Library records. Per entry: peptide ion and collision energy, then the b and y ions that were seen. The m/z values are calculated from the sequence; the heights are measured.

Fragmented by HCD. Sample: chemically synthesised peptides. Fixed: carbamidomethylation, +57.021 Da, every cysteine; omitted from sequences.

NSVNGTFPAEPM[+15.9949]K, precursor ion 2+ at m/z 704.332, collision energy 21
147.113 = 4 = y1
202.082 = 31 = b2
294.148 = 1 = y2
301.151 = 56 = b3
391.201 = 83 = y3
415.194 = 17 = b4
472.215 = 6 = b5
520.244 = 10 = y4
554.261 = 6 = y10^2+
573.263 = 8 = b6
591.281 = 4 = y5
603.795 = 25 = y11^2+
647.311 = 8 = y12^2+
688.333 = 100 = y6
720.331 = 13 = b7
817.384 = 2 = b8
835.402 = 41 = y7
888.421 = 3 = b9
936.450 = 16 = y8
993.471 = 44 = y9
1017.464 = 21 = b10
1107.514 = 91 = y10
1206.582 = 11 = y11
1261.552 = 2 = b12

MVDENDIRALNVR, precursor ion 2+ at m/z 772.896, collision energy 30
175.119 = 26 = y1
231.116 = 7 = b2
346.143 = 7 = b3
388.230 = 3 = y3
421.272 = 100 = y7^2+
501.314 = 4 = y4
535.807 = 21 = y9^2+
572.352 = 14 = y5
600.328 = 81 = y10^2+
657.842 = 8 = y11^2+
704.256 = 7 = b6
707.376 = 4 = y12^2+
841.537 = 8 = y7
973.441 = 5 = b8
1157.562 = 4 = b10
1271.605 = 7 = b11
1370.673 = 8 = b12

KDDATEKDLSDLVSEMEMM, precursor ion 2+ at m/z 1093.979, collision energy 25
150.058 = 3 = y1
244.129 = 3 = b2
281.099 = 8 = y2
359.156 = 8 = b3
410.141 = 5 = y3
430.193 = 3 = b4
541.182 = 7 = y4
660.284 = 5 = b6
715.854 = 5 = b13^2+
757.257 = 14 = y6
759.370 = 4 = b14^2+
788.378 = 6 = b7
823.891 = 21 = b15^2+
856.325 = 7 = y7
879.386 = 2 = y15^2+
889.412 = 21 = b16^2+
903.405 = 7 = b8
953.933 = 100 = b17^2+
969.409 = 5 = y8
1016.490 = 8 = b9
1019.453 = 73 = b18^2+
1103.521 = 3 = b10
1218.548 = 6 = b11
1331.633 = 5 = b12
1430.701 = 9 = b13

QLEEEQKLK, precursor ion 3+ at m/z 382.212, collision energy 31
147.113 = 100 = y1
242.150 = 5 = b2
258.679 = 5 = y4^2+
260.197 = 73 = y2
323.200 = 5 = y5^2+
371.193 = 5 = b3
387.721 = 5 = y6^2+
388.292 = 54 = y3
452.243 = 10 = y7^2+
499.761 = 5 = b8^2+
508.785 = 5 = y8^2+
516.350 = 34 = y4
629.278 = 2 = b5
645.393 = 37 = y5
774.436 = 22 = y6
903.478 = 10 = y7

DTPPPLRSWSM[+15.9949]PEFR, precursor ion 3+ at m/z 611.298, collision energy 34
175.119 = 11 = y1
217.082 = 12 = b2
226.119 = 3 = y3^2+
274.645 = 4 = y4^2+
322.187 = 37 = y2
411.187 = 2 = b4
548.283 = 18 = y4
606.285 = 2 = y9^2+
662.827 = 4 = y10^2+
695.318 = 2 = y5
711.353 = 100 = y11^2+
759.880 = 92 = y12^2+
777.425 = 22 = b7
782.350 = 1 = y6
808.406 = 32 = y13^2+

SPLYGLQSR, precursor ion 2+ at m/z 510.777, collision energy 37
175.119 = 9 = y1
185.092 = 35 = b2
262.151 = 5 = y2
298.176 = 15 = b3
390.210 = 5 = y3
461.239 = 1 = b4
467.261 = 2 = y8^2+
503.294 = 8 = y4
560.315 = 66 = y5
723.378 = 100 = y6
836.462 = 48 = y7
846.436 = 2 = b8
933.515 = 2 = y8

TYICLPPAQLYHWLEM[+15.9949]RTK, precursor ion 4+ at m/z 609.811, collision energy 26
147.113 = 1 = y1
265.118 = 41 = b2
378.202 = 8 = b3
490.255 = 2 = y7^2+
507.594 = 2 = y11^3+
538.233 = 13 = b4
551.297 = 2 = y4
558.785 = 1 = y8^2+
563.624 = 4 = y13^3+
595.975 = 100 = y14^3+
633.670 = 8 = y15^3+
640.316 = 7 = y9^2+
651.317 = 14 = b5
680.340 = 2 = y5
687.013 = 6 = y16^3+
696.858 = 8 = y10^2+
724.708 = 11 = y17^3+
748.370 = 4 = b6
760.888 = 12 = y11^2+
793.424 = 2 = y6
796.406 = 12 = y12^2+
844.932 = 52 = y13^2+
845.423 = 53 = b7
893.459 = 92 = y14^2+
950.001 = 19 = y15^2+
1030.016 = 4 = y16^2+